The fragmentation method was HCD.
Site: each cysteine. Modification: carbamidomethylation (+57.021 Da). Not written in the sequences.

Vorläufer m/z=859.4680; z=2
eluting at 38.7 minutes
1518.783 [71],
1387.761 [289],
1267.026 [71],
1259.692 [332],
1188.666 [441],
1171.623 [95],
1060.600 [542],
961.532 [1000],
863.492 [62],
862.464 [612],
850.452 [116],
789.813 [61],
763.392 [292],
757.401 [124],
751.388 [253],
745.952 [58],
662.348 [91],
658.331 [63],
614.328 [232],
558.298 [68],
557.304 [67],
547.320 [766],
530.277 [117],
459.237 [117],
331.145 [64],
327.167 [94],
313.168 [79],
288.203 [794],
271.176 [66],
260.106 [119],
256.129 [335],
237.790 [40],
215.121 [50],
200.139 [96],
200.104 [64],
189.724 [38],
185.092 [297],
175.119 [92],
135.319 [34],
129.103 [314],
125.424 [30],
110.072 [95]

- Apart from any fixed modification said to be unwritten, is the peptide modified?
  Nope.

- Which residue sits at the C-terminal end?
  Arginine, written R.

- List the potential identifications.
  1. KAMGAAQVVVTDLSATR (prob. 0.99)

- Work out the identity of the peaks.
  175.119 (y1) | 547.320 (y5) | 662.348 (y6) | 763.392 (y7) | 862.464 (y8) | 961.532 (y9) | 1060.600 (y10) | 1188.666 (y11) | 1259.692 (y12) | 1387.761 (y14) | 1518.783 (y15) | 200.139 (b2) | 459.237 (b5) | 530.277 (b6) | 658.331 (b7) | 757.401 (b8) | 1171.623 (b12) | 751.388 (y15-NH3++) | 313.168 (b3-H2O) | 850.452 (p-H2O++) | 200.104 (int AQ) | 260.106 (int AMG) | 331.145 (int AMGA)

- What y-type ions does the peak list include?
  y1, y5, y6, y7, y8, y9, y10, y11, y12, y14 and y15.

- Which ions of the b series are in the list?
  b2, b5, b6, b7, b8 and b12.